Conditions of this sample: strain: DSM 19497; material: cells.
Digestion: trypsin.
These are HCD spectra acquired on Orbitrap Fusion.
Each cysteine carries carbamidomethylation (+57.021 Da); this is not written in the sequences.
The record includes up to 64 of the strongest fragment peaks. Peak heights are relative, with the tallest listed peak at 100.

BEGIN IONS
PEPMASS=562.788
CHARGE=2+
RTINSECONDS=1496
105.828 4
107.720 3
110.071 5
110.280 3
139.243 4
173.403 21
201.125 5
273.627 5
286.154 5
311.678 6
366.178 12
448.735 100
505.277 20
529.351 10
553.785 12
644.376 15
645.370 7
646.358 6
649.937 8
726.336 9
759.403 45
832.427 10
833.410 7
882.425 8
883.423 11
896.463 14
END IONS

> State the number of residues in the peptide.
Number of residues: 9.

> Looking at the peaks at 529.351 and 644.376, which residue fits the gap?
For a gap of 115.025, the match is aspartate (D), with residue mass 115.027.

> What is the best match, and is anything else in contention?
DLHDDIIQR
Certainty: 99%
Next best: none close

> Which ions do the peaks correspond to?
imm H	110.071
a2+	201.125
y2-NH3+	286.154
b3+	366.178
y7++	448.735
y8++	505.277
y4+	529.351
parent-H2O++	553.785
y5+	644.376
y6+	759.403
y7+	896.463